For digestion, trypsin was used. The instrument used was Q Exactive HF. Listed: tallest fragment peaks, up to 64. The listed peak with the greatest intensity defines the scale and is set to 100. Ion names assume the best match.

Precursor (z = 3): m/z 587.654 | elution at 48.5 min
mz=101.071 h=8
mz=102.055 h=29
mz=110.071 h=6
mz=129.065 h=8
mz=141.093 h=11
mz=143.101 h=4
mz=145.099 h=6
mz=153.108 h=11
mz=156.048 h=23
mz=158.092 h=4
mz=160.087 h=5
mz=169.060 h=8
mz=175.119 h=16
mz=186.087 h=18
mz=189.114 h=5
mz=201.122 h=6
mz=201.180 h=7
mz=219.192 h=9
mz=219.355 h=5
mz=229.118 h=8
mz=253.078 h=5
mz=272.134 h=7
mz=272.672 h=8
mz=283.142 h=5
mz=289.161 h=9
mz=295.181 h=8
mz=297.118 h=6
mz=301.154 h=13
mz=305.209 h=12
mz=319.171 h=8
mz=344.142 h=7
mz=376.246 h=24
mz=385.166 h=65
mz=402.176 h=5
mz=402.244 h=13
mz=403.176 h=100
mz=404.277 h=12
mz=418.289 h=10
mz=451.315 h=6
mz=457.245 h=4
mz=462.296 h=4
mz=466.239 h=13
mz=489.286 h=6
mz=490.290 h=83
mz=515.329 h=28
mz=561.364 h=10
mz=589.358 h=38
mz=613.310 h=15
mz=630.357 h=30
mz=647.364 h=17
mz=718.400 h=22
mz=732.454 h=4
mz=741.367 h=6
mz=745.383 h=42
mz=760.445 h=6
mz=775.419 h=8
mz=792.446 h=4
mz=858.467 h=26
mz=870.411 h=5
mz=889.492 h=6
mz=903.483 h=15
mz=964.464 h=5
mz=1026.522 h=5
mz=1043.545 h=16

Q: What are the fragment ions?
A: y1 +R = 175.119, y2 +N = 289.161, y3 +L = 402.244, y4 +L = 515.329, y5 +D = 630.357, y6 +D = 745.383, y7 +L = 858.467, y9 +GQ = 1043.545, b1 +[+304.2054]-A = 376.246, b2 +N = 490.290, b3 +V = 589.358, b4 +E = 718.400, b5 +G = 775.419, b6 +Q = 903.483, y1-NH3 = 158.092, y2-NH3 = 272.134, y9-NH3 = 1026.522, a2 = 462.296, a3 = 561.364, internal GQ = 186.087, internal VE-CO = 201.122, internal VE = 229.118, internal LDD = 344.142, Q immonium = 101.071, E immonium = 102.055, tag ion = 305.209

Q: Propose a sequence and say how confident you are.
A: [+304.2054]-ANVEGQLDDLLNR
ID confidence: confident
Another precursor seems to contribute: [+304.2054]-VEGGLEEQFFSGR [z=3] - y3 = 319.171, y4 = 466.239, y5 = 613.310, b4 = 647.364, y6 = 741.367, b5 = 760.445, y7 = 870.411, b6 = 889.492